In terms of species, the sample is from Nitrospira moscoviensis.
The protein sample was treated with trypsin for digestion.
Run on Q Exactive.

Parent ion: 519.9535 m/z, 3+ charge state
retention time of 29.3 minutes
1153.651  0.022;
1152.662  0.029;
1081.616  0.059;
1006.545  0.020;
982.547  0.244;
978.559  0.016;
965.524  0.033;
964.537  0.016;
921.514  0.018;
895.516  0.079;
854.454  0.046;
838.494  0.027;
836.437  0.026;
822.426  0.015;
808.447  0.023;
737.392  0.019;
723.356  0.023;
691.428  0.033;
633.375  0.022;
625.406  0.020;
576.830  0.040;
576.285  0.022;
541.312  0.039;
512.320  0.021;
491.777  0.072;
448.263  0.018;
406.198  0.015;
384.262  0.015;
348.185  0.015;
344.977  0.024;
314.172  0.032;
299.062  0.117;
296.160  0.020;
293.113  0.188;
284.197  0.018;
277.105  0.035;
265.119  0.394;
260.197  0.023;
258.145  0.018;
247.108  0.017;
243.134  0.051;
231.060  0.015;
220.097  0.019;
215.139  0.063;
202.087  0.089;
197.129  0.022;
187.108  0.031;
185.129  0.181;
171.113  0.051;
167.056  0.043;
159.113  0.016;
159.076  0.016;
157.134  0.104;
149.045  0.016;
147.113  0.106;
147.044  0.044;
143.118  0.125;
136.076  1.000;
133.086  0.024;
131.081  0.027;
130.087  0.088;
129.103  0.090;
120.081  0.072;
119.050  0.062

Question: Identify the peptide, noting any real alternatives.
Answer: YELAVSGFQRFIK, confident

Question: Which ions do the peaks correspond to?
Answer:
imm F: 120.081
y(1)-H2O: 129.103
y(1)-NH3: 130.087
imm Y: 136.076
int(AV-CO): 143.118
y(1): 147.113
int(LA-CO): 157.134
int(VS-CO): 159.113
int(AV): 171.113
int(LA): 185.129
int(VS): 187.108
int(EL-CO): 215.139
int(EL): 243.134
int(AVS): 258.145
y(2): 260.197
a(2): 265.119
int(LAV): 284.197
b(2): 293.113
int(ELA-H2O): 296.160
int(ELA): 314.172
b(3): 406.198
y(7)²⁺: 448.263
y(8)²⁺: 491.777
y(9)²⁺: 541.312
y(10)²⁺: 576.830
y(11)²⁺: 633.375
y(5): 691.428
y(6): 838.494
y(7): 895.516
y(8)-H2O: 964.537
y(8)-NH3: 965.524
y(8): 982.547
y(9): 1081.616
y(10): 1152.662

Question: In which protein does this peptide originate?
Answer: Putative Tol-Pal system protein YbgF (NITMOv2_3693, A0A0K2GGJ8), residues 154 to 166.

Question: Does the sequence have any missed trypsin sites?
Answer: 1, namely after R10.

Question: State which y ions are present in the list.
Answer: y1, y2, y5, y6, y7, y8, y9, y10 and y11.